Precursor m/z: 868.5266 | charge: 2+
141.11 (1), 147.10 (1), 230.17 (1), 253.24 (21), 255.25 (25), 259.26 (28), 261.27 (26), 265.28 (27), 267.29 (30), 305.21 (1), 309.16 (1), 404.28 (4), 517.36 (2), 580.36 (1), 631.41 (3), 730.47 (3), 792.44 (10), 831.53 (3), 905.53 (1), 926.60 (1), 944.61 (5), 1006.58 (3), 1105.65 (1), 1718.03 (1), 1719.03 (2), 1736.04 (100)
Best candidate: [TMTpro]-VINVTLPDEK[TMTpro]
Estimated probability: 0.90
Elemental formula: C66[13C]14H136N14[15N]4O23 | Calculated mass: 1735.0377 Da | Precursor neutral mass: 1735.039 Da | Specificity: one end was not made by the enzyme | Order not fixed by the main ion series: P7-D8, E9-K10
Matched peaks:
141.11 1 ?
147.10 1 ?
230.17 1 ?
253.24 21 ?
255.25 25 ?
259.26 28 ?
261.27 26 ?
265.28 27 ?
267.29 30 ?
305.21 1 cleaved tag
309.16 1 ?
404.28 4 b1
517.36 2 b2
580.36 1 y2
631.41 3 b3
730.47 3 b4
792.44 10 y4
831.53 3 b5
905.53 1 y5
926.60 1 b6-H2O
944.61 5 b6
1006.58 3 y6
1105.65 1 y7
1718.03 1 ?
1719.03 2 ?
1736.04 100 precursor

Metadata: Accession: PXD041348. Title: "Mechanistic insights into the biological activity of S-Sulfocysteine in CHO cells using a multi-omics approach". Taxonomy: Cricetulus griseus. Conditions of this sample: run type: fraction series; strain: CHO-K1 GS; material: cells; extract: tryptic peptides, high pH reversed-phase fraction; fraction: fraction 3. Digestion was done with trypsin. The mass spectrometer used for acquisition was timsTOF Pro.